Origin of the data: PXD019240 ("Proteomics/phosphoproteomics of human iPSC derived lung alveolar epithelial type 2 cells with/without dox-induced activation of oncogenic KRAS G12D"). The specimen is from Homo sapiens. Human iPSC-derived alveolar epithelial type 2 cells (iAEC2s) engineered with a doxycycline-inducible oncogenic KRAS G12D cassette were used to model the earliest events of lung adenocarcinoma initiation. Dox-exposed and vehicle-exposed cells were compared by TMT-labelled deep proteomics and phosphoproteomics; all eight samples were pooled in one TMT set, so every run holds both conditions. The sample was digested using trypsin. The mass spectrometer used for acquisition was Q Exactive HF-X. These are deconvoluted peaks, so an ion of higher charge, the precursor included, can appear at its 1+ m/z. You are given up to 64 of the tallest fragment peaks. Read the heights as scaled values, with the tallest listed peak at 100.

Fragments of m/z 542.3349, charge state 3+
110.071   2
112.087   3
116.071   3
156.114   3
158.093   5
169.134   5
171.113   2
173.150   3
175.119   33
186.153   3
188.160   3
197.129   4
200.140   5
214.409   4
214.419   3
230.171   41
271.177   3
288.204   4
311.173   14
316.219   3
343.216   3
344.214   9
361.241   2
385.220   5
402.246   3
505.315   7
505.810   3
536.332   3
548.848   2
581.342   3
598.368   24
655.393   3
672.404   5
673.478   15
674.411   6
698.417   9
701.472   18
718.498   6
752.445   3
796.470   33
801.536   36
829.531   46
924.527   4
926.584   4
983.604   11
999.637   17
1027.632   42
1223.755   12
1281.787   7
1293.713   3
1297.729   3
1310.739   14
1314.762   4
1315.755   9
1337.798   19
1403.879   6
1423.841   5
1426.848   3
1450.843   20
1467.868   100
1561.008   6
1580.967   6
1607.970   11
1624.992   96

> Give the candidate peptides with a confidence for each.
(tmt)-NK(tmt)QPTPVNIR
Probability: 0.99

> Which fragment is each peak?
1624.992 is prec | 829.531 is b3 | 1027.632 is b5 | 230.171 is whole tag | 801.536 is a3 | 796.470 is y7 | 175.119 is y1 | 598.368 is y5 | 1337.798 is b8 | 701.472 is b2 | 999.637 is a5 | 673.478 is a2 | 311.173 is int PVN | 1223.755 is b7 | 344.214 is b1 | 505.315 is b5-H2O^2 | 1281.787 is y9 | 169.134 is int PV-CO | 158.093 is y1-NH3 | 385.220 is y3-NH3 | 197.129 is int PV | 288.204 is y2 | 926.584 is b4 | 924.527 is y8 | 271.177 is y2-NH3 | 581.342 is y5-NH3 | 402.246 is y3 | 505.810 is b5-NH3^2 | 536.332 is prec-H2O^3 | 316.219 is a1 | 112.087 is imm(R-NH3)

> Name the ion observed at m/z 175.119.
The m/z 175.119 peak is y1, meaning the last residue (R), charge 1+.

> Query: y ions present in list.
y1, y2, y3, y5, y7, y8 and y9.

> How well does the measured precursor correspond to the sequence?
Calculated m/z 542.3348 implies an error of +0.2 ppm.

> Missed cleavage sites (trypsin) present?
Yes, 1; the enzyme did not cut after K2.